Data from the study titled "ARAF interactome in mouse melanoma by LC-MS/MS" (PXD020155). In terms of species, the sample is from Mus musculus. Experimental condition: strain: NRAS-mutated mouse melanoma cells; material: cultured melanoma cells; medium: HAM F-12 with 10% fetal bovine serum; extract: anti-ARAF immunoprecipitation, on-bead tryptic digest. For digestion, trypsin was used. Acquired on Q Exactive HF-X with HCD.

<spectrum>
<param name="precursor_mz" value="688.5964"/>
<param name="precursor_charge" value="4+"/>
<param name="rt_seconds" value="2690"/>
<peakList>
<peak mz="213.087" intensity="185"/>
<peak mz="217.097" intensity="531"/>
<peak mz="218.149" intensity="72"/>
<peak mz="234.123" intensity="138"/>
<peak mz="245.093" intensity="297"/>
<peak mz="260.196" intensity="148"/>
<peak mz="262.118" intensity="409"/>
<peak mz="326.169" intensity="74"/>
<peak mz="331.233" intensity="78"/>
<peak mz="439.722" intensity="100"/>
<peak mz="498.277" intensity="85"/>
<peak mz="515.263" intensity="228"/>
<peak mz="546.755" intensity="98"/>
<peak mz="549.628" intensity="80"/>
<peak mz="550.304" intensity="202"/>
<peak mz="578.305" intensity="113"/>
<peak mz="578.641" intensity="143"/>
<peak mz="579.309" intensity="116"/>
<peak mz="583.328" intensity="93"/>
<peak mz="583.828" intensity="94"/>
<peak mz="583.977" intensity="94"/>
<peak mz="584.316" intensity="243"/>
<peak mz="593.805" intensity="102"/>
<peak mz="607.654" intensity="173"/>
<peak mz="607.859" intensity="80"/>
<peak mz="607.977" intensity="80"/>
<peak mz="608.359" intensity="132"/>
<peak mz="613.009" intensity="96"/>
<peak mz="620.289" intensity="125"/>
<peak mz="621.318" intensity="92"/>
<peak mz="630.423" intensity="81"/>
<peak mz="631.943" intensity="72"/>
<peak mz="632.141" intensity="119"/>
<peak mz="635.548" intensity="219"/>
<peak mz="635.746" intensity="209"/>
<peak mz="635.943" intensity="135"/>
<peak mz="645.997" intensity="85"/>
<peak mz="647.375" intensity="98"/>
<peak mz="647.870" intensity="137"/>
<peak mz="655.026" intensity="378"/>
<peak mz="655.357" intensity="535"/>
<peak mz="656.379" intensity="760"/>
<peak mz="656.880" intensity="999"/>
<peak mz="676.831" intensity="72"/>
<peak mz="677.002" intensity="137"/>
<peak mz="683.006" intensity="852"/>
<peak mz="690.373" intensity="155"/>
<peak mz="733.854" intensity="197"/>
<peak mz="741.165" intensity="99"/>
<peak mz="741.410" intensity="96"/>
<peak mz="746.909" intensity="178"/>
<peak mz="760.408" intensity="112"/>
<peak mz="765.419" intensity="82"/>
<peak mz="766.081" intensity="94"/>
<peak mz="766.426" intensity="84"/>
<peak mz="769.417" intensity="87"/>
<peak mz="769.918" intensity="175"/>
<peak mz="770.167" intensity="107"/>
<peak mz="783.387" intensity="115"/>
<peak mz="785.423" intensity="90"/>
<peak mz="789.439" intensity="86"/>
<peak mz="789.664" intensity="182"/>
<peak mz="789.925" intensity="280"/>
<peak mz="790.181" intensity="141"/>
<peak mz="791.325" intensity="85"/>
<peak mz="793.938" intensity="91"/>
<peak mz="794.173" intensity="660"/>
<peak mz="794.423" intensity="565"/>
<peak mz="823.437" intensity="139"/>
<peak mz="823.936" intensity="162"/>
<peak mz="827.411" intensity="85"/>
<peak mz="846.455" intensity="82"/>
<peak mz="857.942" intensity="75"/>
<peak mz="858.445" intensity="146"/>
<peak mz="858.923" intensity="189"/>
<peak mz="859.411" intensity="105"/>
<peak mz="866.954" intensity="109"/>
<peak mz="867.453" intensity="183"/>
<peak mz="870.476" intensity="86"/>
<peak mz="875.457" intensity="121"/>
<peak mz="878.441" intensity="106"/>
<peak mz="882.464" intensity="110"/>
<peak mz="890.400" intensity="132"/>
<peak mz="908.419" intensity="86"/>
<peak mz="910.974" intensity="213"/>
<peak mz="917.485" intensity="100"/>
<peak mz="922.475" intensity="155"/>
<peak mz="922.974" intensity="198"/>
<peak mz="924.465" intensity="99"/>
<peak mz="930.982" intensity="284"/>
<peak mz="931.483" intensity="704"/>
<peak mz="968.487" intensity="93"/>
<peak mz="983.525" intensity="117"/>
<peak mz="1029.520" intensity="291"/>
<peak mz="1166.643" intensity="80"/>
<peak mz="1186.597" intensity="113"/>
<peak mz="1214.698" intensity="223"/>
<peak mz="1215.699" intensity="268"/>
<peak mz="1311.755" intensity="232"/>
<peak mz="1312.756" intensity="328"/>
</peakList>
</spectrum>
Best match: ARPPSEHSTEFLNVPDQGVAGMQRK (0.90)
Modified residues: none | Share of listed intensity explained: 6% | Bonds covered: 8 of 24 | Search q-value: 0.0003 | Source protein: Unconventional myosin-If (Myo1f, P70248) | Organism: Mus musculus | Precursor neutral mass: 2750.356 Da
Assigned peaks:
b13^2+	733.854
y6	690.373
b11^2+	620.289
b14^2+	783.387
y11	1186.597
y11^2+	593.805
b10^2+	546.755
y7	789.439
y8	846.455
b12^2+	676.831